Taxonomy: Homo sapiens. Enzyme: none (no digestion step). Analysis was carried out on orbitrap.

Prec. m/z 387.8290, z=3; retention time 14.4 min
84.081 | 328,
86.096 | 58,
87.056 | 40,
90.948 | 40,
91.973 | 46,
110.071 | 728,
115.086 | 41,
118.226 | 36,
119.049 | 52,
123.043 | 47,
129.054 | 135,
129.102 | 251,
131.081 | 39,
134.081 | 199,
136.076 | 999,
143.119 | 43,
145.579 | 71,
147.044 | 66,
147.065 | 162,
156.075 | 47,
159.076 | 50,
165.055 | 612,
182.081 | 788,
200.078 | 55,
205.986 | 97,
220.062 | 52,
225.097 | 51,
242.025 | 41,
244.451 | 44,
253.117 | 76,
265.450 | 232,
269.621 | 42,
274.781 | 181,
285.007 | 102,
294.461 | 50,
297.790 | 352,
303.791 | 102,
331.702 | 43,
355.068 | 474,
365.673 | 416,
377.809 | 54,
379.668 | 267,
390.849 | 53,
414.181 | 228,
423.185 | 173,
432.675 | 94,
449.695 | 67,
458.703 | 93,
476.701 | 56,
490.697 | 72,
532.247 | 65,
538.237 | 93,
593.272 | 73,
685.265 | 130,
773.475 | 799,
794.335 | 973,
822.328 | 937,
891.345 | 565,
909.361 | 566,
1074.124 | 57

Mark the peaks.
[(182.081, "y1"), (253.117, "y2"), (538.237, "b4"), (269.621, "b4²⁺"), (685.265, "b5"), (822.328, "b6"), (909.361, "b7"), (490.697, "b8²⁺"), (891.345, "b7-H2O"), (794.335, "a6"), (110.071, "imm. H"), (136.076, "imm. Y")]

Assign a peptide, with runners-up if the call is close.
HERDM[Oxidation]HSAY
How sure: good

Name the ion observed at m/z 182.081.
It is y1 at m/z 182.081: the last residue (Y), charge 1+.

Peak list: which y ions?
y1 and y2.

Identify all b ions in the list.
b4, b5, b6, b7 and b8.